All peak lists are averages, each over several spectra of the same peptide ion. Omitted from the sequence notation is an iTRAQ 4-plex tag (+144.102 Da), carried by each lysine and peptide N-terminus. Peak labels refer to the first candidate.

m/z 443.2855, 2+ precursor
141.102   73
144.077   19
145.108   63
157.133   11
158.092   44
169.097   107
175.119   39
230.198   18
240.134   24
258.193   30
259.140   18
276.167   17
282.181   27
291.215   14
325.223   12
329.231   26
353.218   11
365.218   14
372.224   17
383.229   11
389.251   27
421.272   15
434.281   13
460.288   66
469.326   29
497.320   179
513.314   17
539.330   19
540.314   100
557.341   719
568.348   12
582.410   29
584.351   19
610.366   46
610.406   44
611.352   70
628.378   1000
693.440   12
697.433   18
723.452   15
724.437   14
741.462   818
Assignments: internal AP-CO at 141.102 | cleaved tag at 145.108 | y1-NH3 at 158.092 | internal AP at 169.097 | y1 at 175.119 | a1 at 230.198 | internal APA at 240.134 | b1 at 258.193 | y2-NH3 at 259.140 | y2 at 276.167 | internal PAI at 282.181 | b2 at 329.231 | internal APAI at 353.218 | y3-NH3 at 372.224 | internal PAIT at 383.229 | y3 at 389.251 | precursor-H2O 2+ at 434.281 | y4 at 460.288 | a4 at 469.326 | b4 at 497.320 | y5-H2O at 539.330 | y5-NH3 at 540.314 | y5 at 557.341 | a5 at 582.410 | y6-H2O at 610.366 | b5 at 610.406 | y6-NH3 at 611.352 | y6 at 628.378 | b6-H2O at 693.440
Candidates:
1. IAPAITR, 99%
Formula: C37[13C]3H72N11[15N]O10; Monoisotopic mass: 884.5565 Da; Share of listed intensity explained: 74%; Bond coverage: 6 of 6

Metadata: The sample is from Plasmodium falciparum. Fragmentation | HCD.